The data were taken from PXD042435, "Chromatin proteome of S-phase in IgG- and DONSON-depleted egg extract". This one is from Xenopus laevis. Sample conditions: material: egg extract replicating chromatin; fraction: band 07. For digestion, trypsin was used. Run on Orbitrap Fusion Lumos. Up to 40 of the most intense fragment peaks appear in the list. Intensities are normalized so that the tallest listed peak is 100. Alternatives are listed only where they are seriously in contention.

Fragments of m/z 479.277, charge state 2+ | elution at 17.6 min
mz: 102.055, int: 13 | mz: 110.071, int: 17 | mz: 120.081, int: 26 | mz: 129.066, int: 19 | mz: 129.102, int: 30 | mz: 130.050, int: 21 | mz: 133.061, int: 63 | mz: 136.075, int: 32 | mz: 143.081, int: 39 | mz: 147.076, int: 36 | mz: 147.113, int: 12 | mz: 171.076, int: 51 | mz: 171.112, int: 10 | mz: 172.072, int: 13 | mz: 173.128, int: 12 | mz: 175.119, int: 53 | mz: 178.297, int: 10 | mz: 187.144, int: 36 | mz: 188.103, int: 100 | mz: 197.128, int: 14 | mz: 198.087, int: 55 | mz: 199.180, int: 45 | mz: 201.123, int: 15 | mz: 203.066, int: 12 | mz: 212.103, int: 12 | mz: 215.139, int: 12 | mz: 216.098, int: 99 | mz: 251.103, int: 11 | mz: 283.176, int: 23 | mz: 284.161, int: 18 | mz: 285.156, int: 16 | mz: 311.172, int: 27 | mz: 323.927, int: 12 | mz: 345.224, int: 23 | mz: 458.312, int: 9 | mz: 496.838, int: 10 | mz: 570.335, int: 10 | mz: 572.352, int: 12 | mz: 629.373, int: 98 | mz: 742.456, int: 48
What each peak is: y1 (175.119), y3 (345.224), y4 (458.312), y5 (572.352), y6 (629.373), y7 (742.456), b2 (216.098), b2-H2O (198.087), b3-H2O (311.172), a2 (188.103), int IG (171.112), int GN (172.072), int TI-CO (187.144), int TI-H2O (197.128), int TI (215.139), int IGN (285.156)
Best candidate: NTIGNIAVR (prob. 99%)
Mods: none
Calculated mass: 956.5403 Da
Share of listed intensity explained: 53%
Cleavages seen: 6 of 8
Residues the ladder does not order: N1-T2, A7-V8